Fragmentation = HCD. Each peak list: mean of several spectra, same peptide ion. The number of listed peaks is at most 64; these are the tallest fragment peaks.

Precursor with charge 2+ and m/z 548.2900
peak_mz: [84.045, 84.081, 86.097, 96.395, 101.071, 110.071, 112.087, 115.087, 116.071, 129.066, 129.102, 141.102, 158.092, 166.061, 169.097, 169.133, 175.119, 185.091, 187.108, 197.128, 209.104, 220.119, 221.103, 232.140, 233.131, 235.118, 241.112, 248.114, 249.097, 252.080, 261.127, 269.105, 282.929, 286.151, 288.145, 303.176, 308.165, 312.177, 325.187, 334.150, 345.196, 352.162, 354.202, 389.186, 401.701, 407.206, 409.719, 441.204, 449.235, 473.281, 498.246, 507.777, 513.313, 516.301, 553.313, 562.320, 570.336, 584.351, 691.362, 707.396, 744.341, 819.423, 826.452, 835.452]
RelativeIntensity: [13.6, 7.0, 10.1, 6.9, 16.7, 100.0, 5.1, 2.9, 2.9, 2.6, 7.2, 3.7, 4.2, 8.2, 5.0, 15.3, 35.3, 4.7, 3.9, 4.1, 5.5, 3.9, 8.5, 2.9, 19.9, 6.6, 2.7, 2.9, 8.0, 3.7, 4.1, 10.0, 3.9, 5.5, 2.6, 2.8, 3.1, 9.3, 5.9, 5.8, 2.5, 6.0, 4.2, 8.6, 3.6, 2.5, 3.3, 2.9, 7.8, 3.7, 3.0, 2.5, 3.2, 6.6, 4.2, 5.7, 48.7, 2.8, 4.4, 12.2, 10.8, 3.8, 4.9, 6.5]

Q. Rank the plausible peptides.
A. M[+15.9949]IQHPAVQR 0.99

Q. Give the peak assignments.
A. 84.045 (imm. Q-NH3), 86.097 (imm. L/I), 101.071 (imm. Q), 110.071 (imm. H), 112.087 (imm. R-NH3), 141.102 (internal-PA-CO), 158.092 (y1-NH3), 169.097 (internal-PA), 175.119 (y1), 197.128 (b2-CH4SO), 233.131 (a2), 235.118 (internal-HP), 261.127 (b2), 286.151 (y2-NH3), 303.176 (y2), 325.187 (b3-CH4SO), 354.202 (y6++), 389.186 (b3), 409.719 (y7-NH3++), 473.281 (y4), 553.313 (y5-NH3), 570.336 (y5), 707.396 (y6), 835.452 (y7)

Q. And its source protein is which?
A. Transcriptional activator protein NhaR (nhaR, P0A9G2), residues 278 to 286.

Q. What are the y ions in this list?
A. y1, y2, y4, y5, y6 and y7.

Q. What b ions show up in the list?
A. b2 and b3.